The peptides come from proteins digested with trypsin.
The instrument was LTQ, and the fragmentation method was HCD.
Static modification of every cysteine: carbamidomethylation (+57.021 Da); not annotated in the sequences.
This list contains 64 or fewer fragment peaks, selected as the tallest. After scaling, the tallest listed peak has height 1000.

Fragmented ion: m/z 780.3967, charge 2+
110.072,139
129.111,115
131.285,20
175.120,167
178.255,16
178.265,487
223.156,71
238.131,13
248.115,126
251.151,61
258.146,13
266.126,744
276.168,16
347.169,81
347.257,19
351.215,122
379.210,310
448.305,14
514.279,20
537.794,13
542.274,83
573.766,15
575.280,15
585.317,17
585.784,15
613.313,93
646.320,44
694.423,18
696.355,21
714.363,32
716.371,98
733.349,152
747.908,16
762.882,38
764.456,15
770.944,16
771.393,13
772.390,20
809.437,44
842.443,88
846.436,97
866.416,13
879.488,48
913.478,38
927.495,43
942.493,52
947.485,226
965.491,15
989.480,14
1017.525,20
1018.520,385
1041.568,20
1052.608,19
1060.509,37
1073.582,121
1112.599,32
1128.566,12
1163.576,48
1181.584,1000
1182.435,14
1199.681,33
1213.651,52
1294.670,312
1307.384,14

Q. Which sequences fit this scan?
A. GAHIYATISAVEGDR
Confidence in the match: 0.99

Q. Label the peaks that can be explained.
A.
| m/z | ion |
|---|---|
| 110.072 | immonium H |
| 175.120 | y1 |
| 223.156 | int HI-CO |
| 238.131 | a3 |
| 248.115 | b3-H2O |
| 251.151 | int HI |
| 258.146 | int SAV |
| 266.126 | b3 |
| 347.169 | y3 |
| 351.215 | a4 |
| 379.210 | b4 |
| 514.279 | a5 |
| 542.274 | b5 |
| 575.280 | y5 |
| 585.317 | a6 |
| 613.313 | b6 |
| 646.320 | y6 |
| 696.355 | b7-H2O |
| 714.363 | b7 |
| 716.371 | y13^2 |
| 733.349 | y7 |
| 771.393 | parent-H2O^2 |
| 809.437 | b8-H2O |
| 846.436 | y8 |
| 947.485 | y9 |
| 1018.520 | y10 |
| 1163.576 | y11-H2O |
| 1181.584 | y11 |
| 1294.670 | y12 |

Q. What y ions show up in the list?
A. y1, y3, y5, y6, y7, y8, y9, y10, y11, y12 and y13.

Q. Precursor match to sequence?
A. m/z calculated: 780.3943. Resulting error: +3.1 ppm.

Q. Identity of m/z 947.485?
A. The signal at m/z 947.485 is annotated y9: the last 9 residues (TISAVEGDR), charge 1+.

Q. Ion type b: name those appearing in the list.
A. b3, b4, b5, b6 and b7.